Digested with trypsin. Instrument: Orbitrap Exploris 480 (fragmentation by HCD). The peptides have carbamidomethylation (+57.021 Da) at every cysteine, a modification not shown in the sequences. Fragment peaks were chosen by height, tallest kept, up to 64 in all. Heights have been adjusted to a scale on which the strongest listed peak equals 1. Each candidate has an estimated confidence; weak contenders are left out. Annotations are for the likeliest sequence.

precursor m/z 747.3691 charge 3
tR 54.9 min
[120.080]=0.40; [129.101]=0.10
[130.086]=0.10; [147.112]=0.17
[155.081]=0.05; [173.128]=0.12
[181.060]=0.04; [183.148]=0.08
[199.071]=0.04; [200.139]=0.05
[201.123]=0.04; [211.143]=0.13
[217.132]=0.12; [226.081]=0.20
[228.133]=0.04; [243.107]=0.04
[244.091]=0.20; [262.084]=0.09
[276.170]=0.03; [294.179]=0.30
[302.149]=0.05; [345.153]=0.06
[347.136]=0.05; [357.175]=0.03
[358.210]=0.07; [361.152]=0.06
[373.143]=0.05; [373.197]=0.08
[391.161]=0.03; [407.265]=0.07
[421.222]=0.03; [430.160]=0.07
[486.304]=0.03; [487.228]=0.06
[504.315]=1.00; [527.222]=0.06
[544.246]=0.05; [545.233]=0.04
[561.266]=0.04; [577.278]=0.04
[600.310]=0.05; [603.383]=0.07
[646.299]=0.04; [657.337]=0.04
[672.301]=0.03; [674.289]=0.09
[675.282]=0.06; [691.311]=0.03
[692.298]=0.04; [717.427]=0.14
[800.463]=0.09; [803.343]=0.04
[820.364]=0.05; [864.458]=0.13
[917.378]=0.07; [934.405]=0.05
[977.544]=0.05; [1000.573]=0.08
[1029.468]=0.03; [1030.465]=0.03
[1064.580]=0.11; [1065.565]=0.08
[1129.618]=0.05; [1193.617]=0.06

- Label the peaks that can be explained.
  147.112: y1 +K
294.179: y2 +F
407.265: y3 +L
504.315: y4 +P
603.383: y5 +V
717.427: y6 +N
864.458: y7 +M(ox)
977.544: y8 +L
1064.580: y9 +S
1193.617: y10 +E
244.091: b2 +EN
391.161: b3 +F
545.233: b5 +GP
692.298: b6 +F
820.364: b7 +Q
934.405: b8 +N
129.101: y1-H2O
130.086: y1-NH3
276.170: y2-H2O
486.304: y4-H2O
800.463: y7-CH4SO
1000.573: y9-CH4SO
1129.618: y10-CH4SO
226.081: b2-H2O
527.222: b5-H2O
674.289: b6-H2O
675.282: b6-NH3
803.343: b7-NH3
917.378: b8-NH3
1029.468: b9-H2O
1030.465: b9-NH3
155.081: int GP
173.128: int SL-CO
183.148: int PL-CO
200.139: int NL-CO
201.123: int SL
211.143: int PL
228.133: int NL
243.107: int QN
262.084: int M(ox)N
302.149: int FGP
357.175: int NLE
358.210: int PLF
361.152: int M(ox)NV
487.228: int PFQN
600.310: int PFQNL
120.080: imm F

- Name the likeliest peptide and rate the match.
  ENFGPFQNLESLM(ox)NVPLFK
Chance of being right: 0.99

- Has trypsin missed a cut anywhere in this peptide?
  None present.

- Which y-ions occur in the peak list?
  y1, y2, y3, y4, y5, y6, y7, y8, y9 and y10.

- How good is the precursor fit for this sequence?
  Theoretical m/z = 747.3734, thus error = -5.7 ppm.